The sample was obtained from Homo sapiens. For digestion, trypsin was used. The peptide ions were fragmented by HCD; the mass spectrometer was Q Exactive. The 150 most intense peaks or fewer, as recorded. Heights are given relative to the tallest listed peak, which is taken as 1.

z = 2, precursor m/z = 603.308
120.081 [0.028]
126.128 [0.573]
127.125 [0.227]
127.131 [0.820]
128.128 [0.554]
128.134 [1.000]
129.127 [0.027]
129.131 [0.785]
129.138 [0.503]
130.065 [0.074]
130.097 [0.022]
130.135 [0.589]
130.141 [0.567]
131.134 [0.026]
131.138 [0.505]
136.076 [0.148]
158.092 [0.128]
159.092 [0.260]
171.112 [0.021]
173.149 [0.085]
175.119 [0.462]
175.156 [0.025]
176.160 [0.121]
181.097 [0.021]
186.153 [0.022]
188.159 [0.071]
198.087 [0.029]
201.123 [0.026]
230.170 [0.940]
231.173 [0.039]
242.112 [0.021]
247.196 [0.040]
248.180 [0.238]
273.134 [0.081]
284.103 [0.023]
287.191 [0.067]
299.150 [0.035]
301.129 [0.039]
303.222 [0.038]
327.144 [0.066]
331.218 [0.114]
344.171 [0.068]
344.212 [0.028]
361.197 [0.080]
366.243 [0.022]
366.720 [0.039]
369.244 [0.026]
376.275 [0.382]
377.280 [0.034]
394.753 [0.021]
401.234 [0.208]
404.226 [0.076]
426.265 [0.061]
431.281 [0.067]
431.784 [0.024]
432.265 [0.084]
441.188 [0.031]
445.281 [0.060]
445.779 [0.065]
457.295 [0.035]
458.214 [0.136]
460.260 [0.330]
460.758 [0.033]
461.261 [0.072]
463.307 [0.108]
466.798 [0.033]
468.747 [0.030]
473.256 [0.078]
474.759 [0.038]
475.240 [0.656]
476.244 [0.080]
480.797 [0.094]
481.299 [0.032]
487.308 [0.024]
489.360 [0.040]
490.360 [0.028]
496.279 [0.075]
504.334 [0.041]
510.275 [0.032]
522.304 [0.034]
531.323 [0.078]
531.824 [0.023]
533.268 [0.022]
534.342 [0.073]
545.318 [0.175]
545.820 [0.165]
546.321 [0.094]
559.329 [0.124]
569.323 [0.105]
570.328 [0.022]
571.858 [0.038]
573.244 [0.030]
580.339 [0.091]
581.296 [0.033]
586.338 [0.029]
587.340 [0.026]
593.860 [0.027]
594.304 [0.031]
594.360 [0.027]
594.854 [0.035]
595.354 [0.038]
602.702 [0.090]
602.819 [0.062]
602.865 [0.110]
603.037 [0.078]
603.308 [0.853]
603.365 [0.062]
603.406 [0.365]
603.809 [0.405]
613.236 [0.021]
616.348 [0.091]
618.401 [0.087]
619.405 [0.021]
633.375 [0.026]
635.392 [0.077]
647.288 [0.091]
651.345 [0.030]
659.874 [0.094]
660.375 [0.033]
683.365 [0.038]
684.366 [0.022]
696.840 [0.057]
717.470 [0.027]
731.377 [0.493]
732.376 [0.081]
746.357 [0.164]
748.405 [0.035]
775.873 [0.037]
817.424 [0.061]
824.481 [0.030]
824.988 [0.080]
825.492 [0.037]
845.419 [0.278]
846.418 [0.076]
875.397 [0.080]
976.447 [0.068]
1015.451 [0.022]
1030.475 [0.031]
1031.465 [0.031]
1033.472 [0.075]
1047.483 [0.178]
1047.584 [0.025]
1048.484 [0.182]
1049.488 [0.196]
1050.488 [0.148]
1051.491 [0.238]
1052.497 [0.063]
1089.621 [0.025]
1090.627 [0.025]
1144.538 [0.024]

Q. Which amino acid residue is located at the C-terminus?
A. Arginine, written R.

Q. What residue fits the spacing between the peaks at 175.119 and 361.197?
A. The spacing of 186.078 matches tryptophan (W), whose residue mass is 186.079.

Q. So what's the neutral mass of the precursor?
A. Mass (neutral) 1204.601 Da, computed as (m/z − 1.00728) × 2.

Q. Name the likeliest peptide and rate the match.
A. [TMT6plex]-TEVGDNWR - 0.99

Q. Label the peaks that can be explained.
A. 126.13 [reporter] | 127.13 [reporter] | 127.13 [reporter] | 128.13 [reporter] | 128.13 [reporter] | 129.13 [reporter] | 129.13 [reporter] | 129.14 [reporter] | 130.14 [reporter] | 130.14 [reporter] | 131.13 [reporter] | 131.14 [reporter] | 158.09 [y1-NH3] | 159.09 [imm. W] | 175.12 [y1] | 230.17 [tag ion] | 231.17 [tag ion M+1] | 303.22 [a1] | 331.22 [b1] | 344.17 [y2-NH3] | 361.20 [y2] | 432.27 [a2] | 458.21 [y3-NH3] | 460.26 [b2] | 461.26 [b2 M+1] | 475.24 [y3] | 476.24 [y3 M+1] | 559.33 [b3] | 573.24 [y4-NH3] | 594.30 [precursor-H2O^2+] | 603.31 [precursor^2+] | 603.81 [precursor^2+ M+1] | 616.35 [b4] | 647.29 [y5] | 731.38 [b5] | 732.38 [b5 M+1] | 746.36 [y6] | 817.42 [a6] | 845.42 [b6] | 846.42 [b6 M+1] | 875.40 [y7]

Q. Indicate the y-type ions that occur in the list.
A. y1, y2, y3, y5, y6 and y7.

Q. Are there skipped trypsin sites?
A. No site was missed.